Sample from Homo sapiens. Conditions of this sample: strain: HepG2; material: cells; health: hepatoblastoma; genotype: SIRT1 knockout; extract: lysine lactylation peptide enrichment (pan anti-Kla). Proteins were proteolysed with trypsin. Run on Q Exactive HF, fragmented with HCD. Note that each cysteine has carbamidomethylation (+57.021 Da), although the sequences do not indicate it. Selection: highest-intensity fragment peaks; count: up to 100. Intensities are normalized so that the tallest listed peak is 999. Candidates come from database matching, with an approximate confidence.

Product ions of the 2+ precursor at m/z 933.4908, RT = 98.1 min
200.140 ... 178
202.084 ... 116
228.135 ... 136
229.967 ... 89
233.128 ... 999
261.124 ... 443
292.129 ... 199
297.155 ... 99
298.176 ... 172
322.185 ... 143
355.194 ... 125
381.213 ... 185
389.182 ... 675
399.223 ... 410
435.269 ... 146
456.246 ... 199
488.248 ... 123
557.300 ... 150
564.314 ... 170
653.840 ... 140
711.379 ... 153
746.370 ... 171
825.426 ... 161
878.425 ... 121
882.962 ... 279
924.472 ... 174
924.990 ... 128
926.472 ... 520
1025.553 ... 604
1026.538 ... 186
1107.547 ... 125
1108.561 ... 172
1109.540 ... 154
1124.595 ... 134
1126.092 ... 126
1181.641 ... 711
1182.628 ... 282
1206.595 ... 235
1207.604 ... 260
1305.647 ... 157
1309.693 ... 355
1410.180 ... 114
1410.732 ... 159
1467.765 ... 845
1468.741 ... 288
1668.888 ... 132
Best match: TPK(lac)GTQGVVTNFEIFR (0.75)
Fragment annotation:
  298.176 int. PK(lac)
  322.185 y2
  381.213 b3-H2O
  399.223 b3
  435.269 y3
  456.246 b4
  557.300 b5
  564.314 y4
  711.379 y5
  825.426 y6
  882.962 y15^2
  924.472 precursor-H2O^2
  924.990 precursor-NH3^2
  926.472 y7
  1025.553 y8
  1124.595 y9
  1181.641 y10
  1309.693 y11
  1410.732 y12
  1467.765 y13